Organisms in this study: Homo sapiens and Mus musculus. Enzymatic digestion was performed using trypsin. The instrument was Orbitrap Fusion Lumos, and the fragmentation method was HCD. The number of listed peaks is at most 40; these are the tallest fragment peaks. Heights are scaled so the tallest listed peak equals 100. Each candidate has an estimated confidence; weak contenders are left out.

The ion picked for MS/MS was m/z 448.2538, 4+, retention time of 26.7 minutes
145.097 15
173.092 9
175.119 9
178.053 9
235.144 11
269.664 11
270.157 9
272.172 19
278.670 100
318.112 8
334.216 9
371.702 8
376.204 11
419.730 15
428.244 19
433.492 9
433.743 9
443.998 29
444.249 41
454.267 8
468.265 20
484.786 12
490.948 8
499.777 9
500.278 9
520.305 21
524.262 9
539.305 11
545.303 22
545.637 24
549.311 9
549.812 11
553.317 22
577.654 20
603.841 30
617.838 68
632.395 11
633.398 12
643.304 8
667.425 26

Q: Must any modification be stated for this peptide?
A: No reportable modification.

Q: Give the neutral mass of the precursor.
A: The neutral mass is 1788.986 Da, from (m/z − 1.00728) × 4.

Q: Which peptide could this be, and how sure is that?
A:
1) RYFGARAILGEQRPR, probability 0.99

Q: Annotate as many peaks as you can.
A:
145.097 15 ?
173.092 9 ?
175.119 9 y1+
178.053 9 ?
235.144 11 ?
269.664 11 ?
270.157 9 y4-NH3++
272.172 19 y2+
278.670 100 y4++
318.112 8 ?
334.216 9 ?
371.702 8 y6++
376.204 11 b6++
419.730 15 y7-NH3++
428.244 19 y7++
433.492 9 ?
433.743 9 ?
443.998 29 p-NH3++++
444.249 41 p-NH3++++ isotope
454.267 8 ?
468.265 20 b8++
484.786 12 y8++
490.948 8 y13+++
499.777 9 ?
500.278 9 ?
520.305 21 y9++
524.262 9 b4+
539.305 11 b14+++
545.303 22 y14+++
545.637 24 y14+++ isotope
549.311 9 ?
549.812 11 ?
553.317 22 b10++
577.654 20 ?
603.841 30 ?
617.838 68 b11++
632.395 11 ?
633.398 12 ?
643.304 8 ?
667.425 26 ?

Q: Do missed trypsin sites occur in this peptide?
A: 2 found, after R1 and R6.

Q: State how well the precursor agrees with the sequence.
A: Computed m/z 448.2538, giving +0.1 ppm error.

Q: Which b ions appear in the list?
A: b4, b6, b8, b10, b11 and b14.